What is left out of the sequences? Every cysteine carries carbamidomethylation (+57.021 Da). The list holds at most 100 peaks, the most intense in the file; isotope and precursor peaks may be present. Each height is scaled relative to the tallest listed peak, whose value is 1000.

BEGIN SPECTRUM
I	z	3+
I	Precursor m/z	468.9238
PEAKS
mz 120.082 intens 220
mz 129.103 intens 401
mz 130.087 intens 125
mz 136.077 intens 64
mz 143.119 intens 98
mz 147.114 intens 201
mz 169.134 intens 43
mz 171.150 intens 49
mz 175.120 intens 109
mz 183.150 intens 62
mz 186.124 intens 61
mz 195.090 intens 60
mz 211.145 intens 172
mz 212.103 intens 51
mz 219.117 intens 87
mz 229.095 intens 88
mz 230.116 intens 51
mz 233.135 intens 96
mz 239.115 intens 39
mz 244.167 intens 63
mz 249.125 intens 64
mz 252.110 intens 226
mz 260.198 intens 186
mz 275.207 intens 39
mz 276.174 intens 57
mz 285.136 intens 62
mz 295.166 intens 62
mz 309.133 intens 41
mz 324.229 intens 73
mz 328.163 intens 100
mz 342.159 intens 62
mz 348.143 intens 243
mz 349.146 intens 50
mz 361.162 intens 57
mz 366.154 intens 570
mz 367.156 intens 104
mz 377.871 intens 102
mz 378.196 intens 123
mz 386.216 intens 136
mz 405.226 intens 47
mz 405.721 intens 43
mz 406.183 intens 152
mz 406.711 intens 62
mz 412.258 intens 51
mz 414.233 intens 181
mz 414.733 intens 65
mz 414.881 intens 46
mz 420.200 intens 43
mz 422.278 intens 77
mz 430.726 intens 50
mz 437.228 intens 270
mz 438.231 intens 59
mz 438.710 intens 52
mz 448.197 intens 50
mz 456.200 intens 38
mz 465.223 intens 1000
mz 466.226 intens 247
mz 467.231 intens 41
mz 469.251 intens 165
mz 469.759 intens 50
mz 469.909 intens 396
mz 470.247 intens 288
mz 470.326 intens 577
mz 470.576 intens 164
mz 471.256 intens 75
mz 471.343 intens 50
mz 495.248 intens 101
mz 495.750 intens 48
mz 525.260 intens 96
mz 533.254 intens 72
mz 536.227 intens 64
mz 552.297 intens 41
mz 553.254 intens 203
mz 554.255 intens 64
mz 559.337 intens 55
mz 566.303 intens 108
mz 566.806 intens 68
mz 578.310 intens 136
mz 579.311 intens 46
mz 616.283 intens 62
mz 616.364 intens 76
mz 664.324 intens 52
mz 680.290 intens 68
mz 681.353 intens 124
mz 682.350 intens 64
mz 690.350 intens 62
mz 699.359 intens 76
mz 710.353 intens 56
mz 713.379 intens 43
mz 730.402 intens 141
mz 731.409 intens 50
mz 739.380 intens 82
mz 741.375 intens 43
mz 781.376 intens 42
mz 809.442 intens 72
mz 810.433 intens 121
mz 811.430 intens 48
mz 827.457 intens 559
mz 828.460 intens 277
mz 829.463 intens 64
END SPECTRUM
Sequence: HNNVIPNGHFKK
Chance of being right: 99%
Mods: none | Chemical formula: C63H97N21O16 | Calculated monoisotopic mass: 1403.7422 Da | Backbone bonds with an ion: 10 of 11 | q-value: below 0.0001 | Neutral mass: 1403.750 Da | Order not shown by the fragments: H1-N2
Fragment matches:
imm(F) 120.08
y1-H2O 129.10
y1-NH3 130.09
y1 147.11
int. IP-CO 183.15
int. GH 195.09
int. IP 211.15
int. PN 212.10
int. NN 229.10
b2 252.11
y2 275.21
int. FK 276.17
int. HF 285.14
int. NGH 309.13
int. NNV 328.16
int. GHF 342.16
b3-H2O 348.14
b3-H2O 13C 349.15
b3 366.15
b3 13C 367.16
y7-NH3++ 405.72
int. PNGH 406.18
y7++ 414.23
y7++ 13C 414.73
y3 422.28
a4 437.23
a4 13C 438.23
b4-NH3 448.20
int. NGHF 456.20
b4 465.22
b4 13C 466.23
b4 13C2 467.23
int. PNGHF 553.25
int. PNGHF 13C 554.26
y4 559.34
b5 578.31
b5 13C 579.31
y5 616.36
int. PNGHFK 681.35
int. PNGHFK 13C 682.35
y6-NH3 713.38
y6 730.40
y6 13C 731.41
y7-NH3 810.43
y7-NH3 13C 811.43
y7 827.46
y7 13C 828.46
y7 13C2 829.46

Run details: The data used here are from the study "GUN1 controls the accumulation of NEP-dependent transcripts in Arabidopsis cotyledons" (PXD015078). Sample source (organism): Arabidopsis thaliana. The sample: strain: Col-0; genotype: wild type; material: seedlings (cotyledons); treatment: lincomycin; time: 6 days after sowing; extract: soluble protein fraction. Protease: trypsin. MS/MS acquired on Q Exactive.